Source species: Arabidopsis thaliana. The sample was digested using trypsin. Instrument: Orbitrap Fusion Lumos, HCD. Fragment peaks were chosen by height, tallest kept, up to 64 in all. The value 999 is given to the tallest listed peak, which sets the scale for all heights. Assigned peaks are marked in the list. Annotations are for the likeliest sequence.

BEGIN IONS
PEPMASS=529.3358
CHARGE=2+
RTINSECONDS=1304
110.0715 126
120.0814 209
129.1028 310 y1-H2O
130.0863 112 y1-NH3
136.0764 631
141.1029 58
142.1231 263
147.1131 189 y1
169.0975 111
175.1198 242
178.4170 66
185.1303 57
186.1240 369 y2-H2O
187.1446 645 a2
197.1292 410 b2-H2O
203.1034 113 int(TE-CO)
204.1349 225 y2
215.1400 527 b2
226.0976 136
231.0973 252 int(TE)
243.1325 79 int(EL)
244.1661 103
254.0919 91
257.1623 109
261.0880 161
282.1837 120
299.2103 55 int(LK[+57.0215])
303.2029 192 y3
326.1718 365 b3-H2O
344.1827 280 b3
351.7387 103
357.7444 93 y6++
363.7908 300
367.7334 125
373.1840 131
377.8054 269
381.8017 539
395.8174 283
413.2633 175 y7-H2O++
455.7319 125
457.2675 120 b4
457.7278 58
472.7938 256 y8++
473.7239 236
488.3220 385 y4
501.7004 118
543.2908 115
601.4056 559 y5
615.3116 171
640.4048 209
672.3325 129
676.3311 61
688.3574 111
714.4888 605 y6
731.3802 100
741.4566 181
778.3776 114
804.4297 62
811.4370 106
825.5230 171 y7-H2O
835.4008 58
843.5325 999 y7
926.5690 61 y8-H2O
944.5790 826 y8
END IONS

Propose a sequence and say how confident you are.
ITELLK[+57.0215]VGK (confidence 0.90)

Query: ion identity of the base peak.
m/z 843.5325 is labelled y7, which refers to the last 7 residues (ELLKVGK), charge 1+.

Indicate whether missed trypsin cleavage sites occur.
Zero missed sites.